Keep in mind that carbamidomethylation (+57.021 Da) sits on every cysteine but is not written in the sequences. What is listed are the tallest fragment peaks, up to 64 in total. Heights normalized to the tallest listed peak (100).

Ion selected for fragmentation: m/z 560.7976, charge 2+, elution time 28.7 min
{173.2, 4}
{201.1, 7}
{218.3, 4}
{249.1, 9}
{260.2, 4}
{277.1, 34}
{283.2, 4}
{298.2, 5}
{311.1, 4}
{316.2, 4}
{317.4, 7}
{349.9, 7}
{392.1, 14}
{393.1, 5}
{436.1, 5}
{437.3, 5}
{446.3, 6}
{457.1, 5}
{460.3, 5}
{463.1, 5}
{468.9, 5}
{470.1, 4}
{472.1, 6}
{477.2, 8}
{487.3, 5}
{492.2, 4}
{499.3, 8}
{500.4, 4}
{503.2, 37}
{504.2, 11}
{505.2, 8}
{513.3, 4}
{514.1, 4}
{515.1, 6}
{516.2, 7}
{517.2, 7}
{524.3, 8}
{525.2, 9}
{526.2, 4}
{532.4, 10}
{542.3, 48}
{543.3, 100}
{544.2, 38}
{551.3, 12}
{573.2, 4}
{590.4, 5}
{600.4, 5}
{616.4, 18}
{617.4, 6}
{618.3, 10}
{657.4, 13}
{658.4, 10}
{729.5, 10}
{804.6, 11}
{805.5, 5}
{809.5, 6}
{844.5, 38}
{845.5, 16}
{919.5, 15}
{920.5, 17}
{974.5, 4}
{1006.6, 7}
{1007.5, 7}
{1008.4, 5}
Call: LM(+31.99)DLLGEGLK (prob. 90%)
Chemical formula: C48H85N11O17S; Theoretical neutral mass: 1119.5846 Da; Error: -3.5 ppm; Intensity explained: 38%; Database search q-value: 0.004
What each peak is:
260.2  y2
446.3  y4
503.2  y5
616.4  y6
729.5  y7
844.5  y8
1007.5  y9
277.1  b2
392.1  b3
505.2  b4
618.3  b5
974.5  b9
487.3  b4-H2O
600.4  b5-H2O
657.4  b6-H2O
249.1  a2
477.2  a4
393.1  b3+i
504.2  y5+i
617.4  y6+i
845.5  y8+i
1008.4  y9+i

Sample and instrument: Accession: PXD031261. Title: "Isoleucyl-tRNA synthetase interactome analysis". Material from Homo sapiens was analysed. The sample: strain: HEK293T; material: cells; extract: anti-Flag affinity purification eluate, in-gel tryptic digest. The protease used was trypsin. Recorded with CID fragmentation (instrument: Orbitrap Fusion Lumos). MS2 resolution: low (0.5 m/z tolerance).